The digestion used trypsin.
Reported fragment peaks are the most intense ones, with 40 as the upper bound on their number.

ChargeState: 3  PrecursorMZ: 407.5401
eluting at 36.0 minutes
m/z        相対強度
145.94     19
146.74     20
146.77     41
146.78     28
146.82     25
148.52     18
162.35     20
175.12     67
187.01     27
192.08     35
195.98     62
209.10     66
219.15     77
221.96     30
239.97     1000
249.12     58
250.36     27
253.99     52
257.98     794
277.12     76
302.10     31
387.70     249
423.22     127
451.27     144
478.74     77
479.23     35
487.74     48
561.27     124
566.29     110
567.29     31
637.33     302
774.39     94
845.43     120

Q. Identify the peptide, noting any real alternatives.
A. VFEAHADYIR (prob. 0.99)

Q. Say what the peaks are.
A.
175.12  y_1
219.15  a_2
387.70  y_6^2
423.22  y_7^2
451.27  y_3
479.23  y_8-17^2
487.74  y_8^2
561.27  y_9^2
566.29  y_4
637.33  y_5
774.39  y_6
845.43  y_7

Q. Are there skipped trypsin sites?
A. Missed sites: 0.

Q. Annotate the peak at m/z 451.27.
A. The identity of the m/z 451.27 peak is y_3: the last 3 residues (YIR), charge 1+.